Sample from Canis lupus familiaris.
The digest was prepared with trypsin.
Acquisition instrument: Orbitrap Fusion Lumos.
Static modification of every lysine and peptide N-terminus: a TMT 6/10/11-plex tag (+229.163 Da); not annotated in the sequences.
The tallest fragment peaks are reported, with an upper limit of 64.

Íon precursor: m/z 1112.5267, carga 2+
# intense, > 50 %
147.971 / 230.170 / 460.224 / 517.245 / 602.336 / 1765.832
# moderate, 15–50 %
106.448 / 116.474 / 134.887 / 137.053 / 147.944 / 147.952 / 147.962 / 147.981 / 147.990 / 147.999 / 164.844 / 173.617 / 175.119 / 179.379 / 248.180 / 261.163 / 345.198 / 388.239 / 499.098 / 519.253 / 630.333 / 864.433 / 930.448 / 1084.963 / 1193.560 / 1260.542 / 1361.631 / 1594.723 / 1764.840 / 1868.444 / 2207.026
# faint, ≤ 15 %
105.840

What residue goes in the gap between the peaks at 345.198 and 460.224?
They sit 115.026 apart, and that matches aspartate (D) (residue mass 115.027).

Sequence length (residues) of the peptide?
It has 19 residues.

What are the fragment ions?
175.12 y1 +R
519.25 y5
930.45 y9
1594.72 y15
1764.84 y17 +GI
345.20 b1 +D
460.22 b2 +D
517.25 b3 +G
630.33 b4 +I
864.43 b6 +SF
1193.56 b9 +SNQ
602.34 a4
230.17 whole tag

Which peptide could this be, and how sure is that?
DDGISFSNQTGPAWAGSER
Conf.: 0.99

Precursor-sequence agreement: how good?
The m/z should be 1112.5270 in theory, so the error is -0.3 ppm.

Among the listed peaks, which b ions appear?
b1, b2, b3, b4, b6 and b9.

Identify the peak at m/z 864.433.
For m/z 864.433, the assignment is b6: the first 6 residues (DDGISF), charge 1+.

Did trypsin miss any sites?
None were missed.